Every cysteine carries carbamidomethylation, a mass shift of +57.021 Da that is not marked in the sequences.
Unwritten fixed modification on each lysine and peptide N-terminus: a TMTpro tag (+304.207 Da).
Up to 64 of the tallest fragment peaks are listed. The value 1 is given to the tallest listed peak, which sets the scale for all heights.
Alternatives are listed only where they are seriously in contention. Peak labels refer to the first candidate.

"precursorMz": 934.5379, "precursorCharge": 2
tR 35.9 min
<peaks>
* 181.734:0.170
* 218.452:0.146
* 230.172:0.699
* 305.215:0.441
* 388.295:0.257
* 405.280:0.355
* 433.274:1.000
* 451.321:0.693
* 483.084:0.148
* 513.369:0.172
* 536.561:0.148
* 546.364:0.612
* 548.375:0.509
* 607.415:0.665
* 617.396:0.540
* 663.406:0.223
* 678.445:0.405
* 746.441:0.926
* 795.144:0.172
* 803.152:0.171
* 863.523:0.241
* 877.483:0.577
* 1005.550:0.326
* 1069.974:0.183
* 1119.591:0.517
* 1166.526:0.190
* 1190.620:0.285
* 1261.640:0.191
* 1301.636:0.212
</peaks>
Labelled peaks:
mz,ion
451.321,y1
607.415,y3
678.445,y4
863.523,y6
433.274,b1
546.364,b2
617.396,b3
746.441,b4
877.483,b5
1005.550,b6
1119.591,b7
1190.620,b8
1261.640,b9
1301.636,b10-NH3
405.280,a1
305.215,tag ion
Putative peptide: QLAEMQNAAGVK (99%)
Modifications: only the fixed ones; Precursor mass error: +6.9 ppm; Precursor neutral mass: 1867.061 Da; Order not fixed by the main ion series: G10-V11

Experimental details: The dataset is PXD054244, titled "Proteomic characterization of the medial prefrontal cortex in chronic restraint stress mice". Taxonomy: Mus musculus. Recorded for this sample: material: medial prefrontal cortex. Digestion of the proteins employed trypsin. Data were collected on Orbitrap Fusion Lumos.